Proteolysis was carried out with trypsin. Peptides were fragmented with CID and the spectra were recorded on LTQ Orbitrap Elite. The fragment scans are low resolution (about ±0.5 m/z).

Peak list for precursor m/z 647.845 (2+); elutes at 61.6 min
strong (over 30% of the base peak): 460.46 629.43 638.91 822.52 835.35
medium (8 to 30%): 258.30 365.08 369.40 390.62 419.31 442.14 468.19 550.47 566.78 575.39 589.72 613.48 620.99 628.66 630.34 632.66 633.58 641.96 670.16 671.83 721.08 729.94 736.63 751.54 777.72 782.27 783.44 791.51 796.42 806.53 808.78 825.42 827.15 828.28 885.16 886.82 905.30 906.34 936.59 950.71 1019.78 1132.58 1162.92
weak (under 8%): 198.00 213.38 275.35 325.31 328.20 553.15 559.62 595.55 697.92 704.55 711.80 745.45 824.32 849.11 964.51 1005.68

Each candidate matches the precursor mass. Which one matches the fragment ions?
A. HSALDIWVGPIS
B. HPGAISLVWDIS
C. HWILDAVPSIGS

Chosen: C (HWILDAVPSIGS). A count of matched b and y ions gives 2 for A, 1 for B and 11 for C.

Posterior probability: 0.99
What each peak is: b3-H2O+ at 419.31, y5-H2O+ at 442.14, y5+ at 460.46, b4+ at 550.47, b11++ at 595.55, prec-H2O++ at 638.91, y8+ at 745.45, b7+ at 835.35, b10+ at 1132.58